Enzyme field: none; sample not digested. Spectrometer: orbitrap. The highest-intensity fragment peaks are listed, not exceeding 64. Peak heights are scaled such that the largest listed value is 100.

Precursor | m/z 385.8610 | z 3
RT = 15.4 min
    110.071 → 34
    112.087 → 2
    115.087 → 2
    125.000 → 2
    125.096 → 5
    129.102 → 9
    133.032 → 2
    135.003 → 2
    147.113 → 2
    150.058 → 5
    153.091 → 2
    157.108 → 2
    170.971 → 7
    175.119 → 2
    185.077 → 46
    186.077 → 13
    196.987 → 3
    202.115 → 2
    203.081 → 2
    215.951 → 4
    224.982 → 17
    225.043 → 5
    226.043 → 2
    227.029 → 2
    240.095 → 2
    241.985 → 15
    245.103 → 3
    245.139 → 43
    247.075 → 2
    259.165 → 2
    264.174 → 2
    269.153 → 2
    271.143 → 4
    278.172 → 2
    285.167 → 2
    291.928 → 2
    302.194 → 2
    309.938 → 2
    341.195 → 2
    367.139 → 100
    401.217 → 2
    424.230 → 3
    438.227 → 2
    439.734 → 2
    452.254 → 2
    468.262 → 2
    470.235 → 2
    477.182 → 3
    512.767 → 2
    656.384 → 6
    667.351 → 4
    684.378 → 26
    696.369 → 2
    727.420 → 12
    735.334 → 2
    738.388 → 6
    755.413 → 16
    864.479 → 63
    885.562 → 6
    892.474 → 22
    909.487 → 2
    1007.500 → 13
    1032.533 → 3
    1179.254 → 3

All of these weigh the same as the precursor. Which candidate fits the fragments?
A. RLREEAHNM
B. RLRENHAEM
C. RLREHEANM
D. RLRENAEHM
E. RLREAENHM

The answer is A, RLREEAHNM. Ion types: b and y; matched: 5 for A, 2 for B, 3 for C, 2 for D and 3 for E.

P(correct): 99%
Peak labels:
ion	m/z
imm H	110.071
imm R-NH3	112.087
y1	150.058
y2-NH3	247.075
b4²⁺	278.172
b7-NH3²⁺	438.227
a5	656.384
b5-NH3	667.351
b5	684.378
a6	727.420
b6-NH3	738.388
b6	755.413
a7	864.479
b7	892.474